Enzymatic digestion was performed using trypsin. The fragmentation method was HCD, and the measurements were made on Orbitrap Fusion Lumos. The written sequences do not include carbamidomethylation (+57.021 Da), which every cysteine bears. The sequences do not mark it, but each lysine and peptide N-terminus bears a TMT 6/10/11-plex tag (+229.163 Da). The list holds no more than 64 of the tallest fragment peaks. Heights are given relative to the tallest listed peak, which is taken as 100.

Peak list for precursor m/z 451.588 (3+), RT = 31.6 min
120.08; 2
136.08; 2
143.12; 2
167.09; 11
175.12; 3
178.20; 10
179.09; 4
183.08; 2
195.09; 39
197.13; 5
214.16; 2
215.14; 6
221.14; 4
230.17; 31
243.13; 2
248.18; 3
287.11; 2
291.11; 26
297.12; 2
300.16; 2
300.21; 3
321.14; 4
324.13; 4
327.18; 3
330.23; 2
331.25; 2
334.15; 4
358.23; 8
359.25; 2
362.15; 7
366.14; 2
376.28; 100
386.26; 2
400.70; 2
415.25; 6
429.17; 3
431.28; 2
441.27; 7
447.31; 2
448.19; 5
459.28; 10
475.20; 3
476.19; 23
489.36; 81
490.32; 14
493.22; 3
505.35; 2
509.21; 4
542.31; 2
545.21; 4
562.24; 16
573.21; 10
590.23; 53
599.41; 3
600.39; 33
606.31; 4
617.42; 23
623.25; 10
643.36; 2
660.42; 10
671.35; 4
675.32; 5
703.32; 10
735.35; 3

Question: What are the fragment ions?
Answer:
y(1)+ +K	376.28
y(2)+ +L	489.36
b(1)+ +Q	358.23
b(2)+ +T	459.28
b(3)+ +M[+15.9949]	606.31
b(4)+ +E	735.35
y(1)-NH3+	359.25
y(3)-H2O+	600.39
b(2)-H2O+	441.27
b(3)-CH4SO+	542.31
b(4)-CH4SO+	671.35
a(1)+	330.23
a(2)+	431.28
intact tag	230.17

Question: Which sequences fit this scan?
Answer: QTM[+15.9949]EELK
P(correct): 0.99